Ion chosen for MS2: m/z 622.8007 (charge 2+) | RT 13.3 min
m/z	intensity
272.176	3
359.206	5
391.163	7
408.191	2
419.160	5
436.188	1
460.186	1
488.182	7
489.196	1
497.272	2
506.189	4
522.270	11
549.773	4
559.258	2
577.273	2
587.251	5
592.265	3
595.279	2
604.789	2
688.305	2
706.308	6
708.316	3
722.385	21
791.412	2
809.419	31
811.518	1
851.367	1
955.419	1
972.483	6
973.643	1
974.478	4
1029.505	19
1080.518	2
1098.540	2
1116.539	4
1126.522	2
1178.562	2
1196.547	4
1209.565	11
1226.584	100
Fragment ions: 272.176 -> y2, 359.206 -> y3, 522.270 -> y4, 722.385 -> y6, 809.419 -> y7, 972.483 -> y8, 1029.505 -> y9, 1116.539 -> y10, 436.188 -> b4, 791.412 -> y7-H2O, 549.773 -> y10-H2O 2+, 419.160 -> b4-NH3, 506.189 -> b5-NH3, 706.308 -> b7-NH3, 955.419 -> b9-H2O, 408.191 -> a4
Proposed sequence: QSGYSVTYSPR
Est. probability: 99%
Precursor mass error: +2.8 ppm
Cleavages seen: 8 of 10
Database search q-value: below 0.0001
Residues whose order the peaks leave open: V6-T7, P10-R11

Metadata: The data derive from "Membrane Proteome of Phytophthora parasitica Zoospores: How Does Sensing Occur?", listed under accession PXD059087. The biological material was derived from Phytophthora nicotianae. Recorded for this sample: material: zoospore flagella membrane fraction; time: zoospore stage; medium: V8 liquid medium, then 2% water agar for 7 days, zoospores released in water; extract: membrane-enriched (Mem-PER), SDS-PAGE gel band in-gel tryptic digest. The peptides result from digestion with trypsin. Acquisition was done on timsTOF Pro.